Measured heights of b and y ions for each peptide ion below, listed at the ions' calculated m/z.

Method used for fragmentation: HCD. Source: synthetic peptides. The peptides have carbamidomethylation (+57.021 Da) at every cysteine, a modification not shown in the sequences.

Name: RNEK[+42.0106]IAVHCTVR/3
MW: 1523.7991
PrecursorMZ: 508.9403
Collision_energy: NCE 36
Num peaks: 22
175.119 250 y1
271.151 20 b2
274.187 50 y2
285.653 280 b4^2
336.666 709 y5^2
342.195 60 b5^2
375.235 190 y3
377.714 40 b6^2
386.200 50 y6^2
400.194 170 b3
421.719 20 y7^2
495.778 90 b8^2
535.266 999 y4
570.299 719 b4
575.793 40 b9^2
672.325 999 y5
683.383 400 b5
754.421 619 b6
771.393 360 y6
842.430 330 y7
853.489 460 b7
955.514 60 y8

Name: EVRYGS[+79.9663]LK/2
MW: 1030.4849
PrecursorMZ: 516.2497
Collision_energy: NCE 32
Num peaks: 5
147.113 999 y1
260.197 170 y2
385.219 120 b3
548.283 60 b4
605.304 60 b5

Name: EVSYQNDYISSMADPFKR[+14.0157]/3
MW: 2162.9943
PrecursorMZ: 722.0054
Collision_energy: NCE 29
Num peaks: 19
189.135 130 y1
229.118 240 b2
281.179 70 y4^2
316.150 70 b3
526.763 230 y9^2
561.351 589 y4
583.305 160 y10^2
664.837 190 y11^2
676.378 120 y5
747.415 210 y6
779.372 799 y13^2
843.401 629 y14^2
878.455 160 y7
924.933 300 y15^2
965.487 230 y8
968.449 999 y16^2
1052.519 669 y9
1165.603 210 y10
1328.667 80 y11

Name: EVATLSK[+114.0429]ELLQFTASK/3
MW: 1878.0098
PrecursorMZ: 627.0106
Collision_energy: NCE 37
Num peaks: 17
147.113 250 y1
229.118 420 b2
234.145 669 y2
300.155 80 b3
305.182 539 y3
401.203 70 b4
406.230 789 y4
553.298 999 y5
639.856 80 y10^2
681.357 859 y6
683.372 140 y11^2
794.441 809 y7
875.491 20 y15^2
907.525 519 y8
1036.567 659 y9
1278.705 90 y10
1365.737 130 y11

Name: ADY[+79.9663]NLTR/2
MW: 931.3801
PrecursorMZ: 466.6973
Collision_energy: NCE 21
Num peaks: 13
175.119 280 y1
187.071 480 b2
276.167 549 y2
373.665 30 y5^2
389.251 250 y3
430.101 220 b3
431.179 799 y6^2
503.294 330 y4
544.144 140 b4
657.228 150 b5
746.323 999 y5
758.276 60 b6
861.350 370 y6